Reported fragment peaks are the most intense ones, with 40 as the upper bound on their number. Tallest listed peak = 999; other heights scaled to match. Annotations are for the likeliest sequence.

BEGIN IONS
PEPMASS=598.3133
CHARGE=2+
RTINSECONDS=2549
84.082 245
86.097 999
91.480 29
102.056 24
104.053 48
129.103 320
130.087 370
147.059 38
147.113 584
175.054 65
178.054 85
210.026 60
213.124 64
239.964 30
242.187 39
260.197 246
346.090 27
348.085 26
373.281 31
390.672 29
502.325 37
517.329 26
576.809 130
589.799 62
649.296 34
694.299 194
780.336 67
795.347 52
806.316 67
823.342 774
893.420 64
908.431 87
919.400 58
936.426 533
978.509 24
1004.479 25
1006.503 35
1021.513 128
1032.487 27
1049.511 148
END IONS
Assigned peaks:
mz,ion
84.082,Imm-K-NH3
86.097,Imm-L/I
102.056,Imm-E
104.053,Imm-M
129.103,y1-H2O
130.087,y1-NH3
147.059,a1
147.113,y1
175.054,b1
242.187,y2-H2O
260.197,y2
373.281,y3
502.325,y4
589.799,precursor-NH3^2
694.299,b5
795.347,a6
806.316,b6-NH3
823.342,b6
908.431,a7
919.400,b7-NH3
936.426,b7
1021.513,a8
1032.487,b8-NH3
1049.511,b8
Proposed sequence: [Carbamyl]-MFRTDEIIK [high]
PTMs: carbamylation on the N-terminus | Precursor mass error: +4.5 ppm | Matched intensity: 87% | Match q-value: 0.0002 | Protein's organism: Candidatus Nitrospira | Measured neutral mass: 1194.612 Da | Order taken from the database: F2-D5

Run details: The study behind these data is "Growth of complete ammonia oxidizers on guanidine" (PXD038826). Derived from Candidatus Nitrospira inopinata. Proteolysis was carried out with trypsin. The fragmentation method was HCD, and the measurements were made on Q Exactive HF.